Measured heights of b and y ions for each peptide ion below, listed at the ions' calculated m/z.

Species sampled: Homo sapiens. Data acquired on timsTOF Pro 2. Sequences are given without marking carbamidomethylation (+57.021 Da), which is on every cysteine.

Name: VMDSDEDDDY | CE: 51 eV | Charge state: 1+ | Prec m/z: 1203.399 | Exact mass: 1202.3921
#m/e|height (%)|annotation
527.162|48|y4
548.202|11|b5
656.205|68|y5
677.245|100|b6
771.232|86|y6
792.272|72|b7
858.264|72|y7
907.299|28|b8
973.291|88|y8
1022.326|37|b9
1104.331|63|y9

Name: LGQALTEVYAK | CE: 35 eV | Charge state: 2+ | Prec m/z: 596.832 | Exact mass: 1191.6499
#m/e|height (%)|annotation
299.171|20|b3
370.208|28|b4
381.213|27|y3
480.282|41|y4
609.324|42|y5
710.372|100|y6
812.451|26|b8
823.456|93|y7
894.493|66|y8
1022.552|30|y9
1079.573|48|y10

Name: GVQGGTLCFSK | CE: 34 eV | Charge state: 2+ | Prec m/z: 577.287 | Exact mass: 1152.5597
#m/e|height (%)|annotation
500.246|85|b6
541.244|32|y4
613.330|87|b7
654.328|70|y5
755.376|100|y6
869.419|68|y8

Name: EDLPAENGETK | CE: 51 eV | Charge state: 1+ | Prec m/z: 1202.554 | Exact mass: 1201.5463
#m/e|height (%)|annotation
434.225|42|y4
548.267|100|y5
748.347|13|y7
845.400|69|y8
955.400|78|b9
958.484|40|y9
1056.448|59|b10

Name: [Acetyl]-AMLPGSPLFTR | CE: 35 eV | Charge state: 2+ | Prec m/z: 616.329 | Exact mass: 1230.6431
#m/e|height (%)|annotation
423.235|30|y3
536.319|19|y4
633.372|15|y5
696.339|100|b7
720.404|16|y6
809.423|36|b8
956.491|15|b9
1057.539|21|b10

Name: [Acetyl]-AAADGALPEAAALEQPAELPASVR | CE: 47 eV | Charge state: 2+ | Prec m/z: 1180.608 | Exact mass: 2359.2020
#m/e|height (%)|annotation
256.129|50|b3
371.156|45|b4
428.178|56|b5
499.215|100|b6
529.309|23|y5
612.299|37|b7
642.393|36|y6
771.436|52|y7
909.431|28|b10
939.526|26|y9
980.468|20|b11
1051.505|24|b12
1067.584|39|y10
1164.589|19|b13
1196.627|26|y11
1293.632|5|b14
1309.711|25|y12
1380.748|22|y13
1522.822|21|y15

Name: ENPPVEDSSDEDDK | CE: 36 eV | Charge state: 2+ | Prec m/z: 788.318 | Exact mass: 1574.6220
#m/e|height (%)|annotation
262.140|20|y2
341.146|96|b3
377.167|56|y3
506.209|87|y4
666.309|20|b6
708.268|35|y6
795.300|64|y7
868.368|48|b8
910.327|61|y8
1039.370|100|y9
1138.438|32|y10
1235.491|91|y11
1332.544|21|y12

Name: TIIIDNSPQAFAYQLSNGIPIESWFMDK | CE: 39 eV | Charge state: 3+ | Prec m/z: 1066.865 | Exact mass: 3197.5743
#m/e|height (%)|annotation
215.139|29|b2
441.307|80|b4
540.249|100|y4
576.773|33|y9(2+)
726.328|37|y5
757.409|32|b7
813.360|84|y6
942.403|77|y7
1053.557|65|b10
1152.539|97|y9
1200.626|25|b11
1221.594|100|y21(2+)
1271.663|15|b12
1436.688|68|y12
1523.720|27|y13

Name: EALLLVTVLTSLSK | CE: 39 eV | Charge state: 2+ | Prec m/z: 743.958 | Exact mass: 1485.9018
#m/e|height (%)|annotation
234.145|26|y2
314.171|84|b3
427.255|29|b4
434.261|57|y4
535.309|50|y5
540.339|23|b5
648.393|59|y6
747.461|59|y7
839.524|21|b8
848.509|100|y8
947.577|55|y9
1060.661|62|y10
1173.745|8|y11

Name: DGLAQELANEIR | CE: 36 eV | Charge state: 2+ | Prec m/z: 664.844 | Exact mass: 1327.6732
#m/e|height (%)|annotation
357.177|78|b4
485.235|92|b5
531.289|69|y4
602.326|100|y5
715.410|55|y6
844.452|92|y7
972.511|99|y8
1043.548|66|y9

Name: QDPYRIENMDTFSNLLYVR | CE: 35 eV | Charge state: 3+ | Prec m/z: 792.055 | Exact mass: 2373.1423
#m/e|height (%)|annotation
244.093|100|b2
389.235|45|y6(2+)
550.335|8|y4
614.322|40|y10(2+)
631.777|60|b10(2+)
660.310|52|b5
663.419|25|y5
682.301|36|b11(2+)
777.462|31|y6
799.351|58|b13(2+)
856.373|37|b14(2+)
864.494|46|y7
969.457|23|b16(2+)
1011.562|44|y8
1016.480|7|b8
1066.036|35|y17(2+)
1147.520|29|b9
1227.637|15|y10